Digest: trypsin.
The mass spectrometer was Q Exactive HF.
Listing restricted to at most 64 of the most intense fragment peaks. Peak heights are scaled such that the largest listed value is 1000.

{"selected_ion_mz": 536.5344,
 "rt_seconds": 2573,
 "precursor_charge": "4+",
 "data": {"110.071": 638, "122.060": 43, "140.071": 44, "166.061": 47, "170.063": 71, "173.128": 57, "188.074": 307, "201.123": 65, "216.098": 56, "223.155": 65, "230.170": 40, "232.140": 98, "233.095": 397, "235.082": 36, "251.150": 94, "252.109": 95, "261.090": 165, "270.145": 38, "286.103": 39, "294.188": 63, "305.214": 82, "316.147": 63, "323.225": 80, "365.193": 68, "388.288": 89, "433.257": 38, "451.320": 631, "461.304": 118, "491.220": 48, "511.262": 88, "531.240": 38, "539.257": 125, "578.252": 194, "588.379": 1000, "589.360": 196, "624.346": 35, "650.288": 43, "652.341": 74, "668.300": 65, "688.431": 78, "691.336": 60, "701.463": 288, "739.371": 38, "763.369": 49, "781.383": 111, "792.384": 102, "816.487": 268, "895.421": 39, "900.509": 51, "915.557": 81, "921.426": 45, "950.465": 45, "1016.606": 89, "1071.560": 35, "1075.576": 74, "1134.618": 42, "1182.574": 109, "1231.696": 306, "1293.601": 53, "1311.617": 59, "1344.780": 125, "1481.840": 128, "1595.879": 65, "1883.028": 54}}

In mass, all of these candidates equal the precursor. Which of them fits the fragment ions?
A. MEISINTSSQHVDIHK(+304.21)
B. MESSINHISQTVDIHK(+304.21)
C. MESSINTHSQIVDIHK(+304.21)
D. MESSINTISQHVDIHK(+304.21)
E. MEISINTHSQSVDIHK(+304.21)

MESSINHISQTVDIHK(+304.21) (B). How many b and y ions does each candidate match? 7 for A, 12 for B, 9 for C, 9 for D and 7 for E.

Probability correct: 99%
Peak identities:
588.379 → y2
110.071 → imm(H)
451.320 → y1
233.095 → a2
1231.696 → y8
701.463 → y3
816.487 → y4
261.090 → b2
1481.840 → y10
1344.780 → y9
252.109 → int NH
251.150 → int HI
1016.606 → y6
305.214 → tag ion
915.557 → y5
365.193 → int INH
201.123 → int SI
1595.879 → y11
223.155 → int HI-CO
173.128 → int SI-CO
216.098 → int SQ
1883.028 → y14